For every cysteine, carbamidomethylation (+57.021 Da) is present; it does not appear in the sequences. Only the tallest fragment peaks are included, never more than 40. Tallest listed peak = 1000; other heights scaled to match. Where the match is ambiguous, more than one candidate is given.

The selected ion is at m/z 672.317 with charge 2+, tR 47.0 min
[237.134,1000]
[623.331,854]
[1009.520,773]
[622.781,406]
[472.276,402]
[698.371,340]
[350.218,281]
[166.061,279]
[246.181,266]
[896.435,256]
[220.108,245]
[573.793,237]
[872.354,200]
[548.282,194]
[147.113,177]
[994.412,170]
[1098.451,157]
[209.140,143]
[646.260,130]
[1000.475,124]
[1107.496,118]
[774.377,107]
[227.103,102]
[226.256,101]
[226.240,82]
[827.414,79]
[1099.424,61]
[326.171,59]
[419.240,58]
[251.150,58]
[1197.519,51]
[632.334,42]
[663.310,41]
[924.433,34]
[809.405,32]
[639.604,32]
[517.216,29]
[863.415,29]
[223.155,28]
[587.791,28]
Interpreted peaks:
y1 +K: 147.11
y2 +V: 246.18
y4 +PE: 472.28
y6 +PE: 698.37
y7 +E: 827.41
y8 +S(+79.97): 994.41
y9 +I: 1107.50
y10^2 +H: 622.78
b2 +VH: 237.13
b3 +I: 350.22
b4 +S(+79.97): 517.22
b5 +E: 646.26
b7 +PE: 872.35
b9 +PE: 1098.45
b10 +V: 1197.52
y7-18: 809.41
y8-98: 896.44
y9-98: 1009.52
y10-98^2: 573.79
b4-98: 419.24
b5-98: 548.28
b7-98: 774.38
b9-98: 1000.48
a2: 209.14
prec-98^2: 623.33
prec-18^2: 663.31
int. HI-28: 223.16
int. EP: 227.10
int. HI: 251.15
int. PEV: 326.17
Leading candidate: VHIS(+79.97)EPEPEVK [0.99]
Calculated monoisotopic mass: 1342.6170 Da; Matched intensity: 88%; Cleavages seen: 8 of 10; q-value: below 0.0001; Taxon: Arabidopsis thaliana; Observed mass: 1342.619 Da

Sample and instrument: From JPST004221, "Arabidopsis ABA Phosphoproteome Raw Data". The sample is from Arabidopsis thaliana. The study tracks how the Arabidopsis phosphoproteome responds to abscisic acid over time in shoots and roots. Two-week-old wild-type Col-0 seedlings were treated with 50 µM ABA for 0, 15, 30 and 90 min, with three independent biological replicates per condition. Phosphopeptides enriched by HAMMOC (hydroxy acid-modified metal oxide chromatography); label-free quantification by data-dependent acquisition on a Q Exactive. The sample: strain: Col-0; genotype: wild type; material: root; treatment: abscisic acid (ABA); dose: 50 µM; time: 0 min; extract: phosphopeptide enrichment (HAMMOC). Proteolysis: trypsin. Acquisition details: instrument Q Exactive, fragmentation HCD.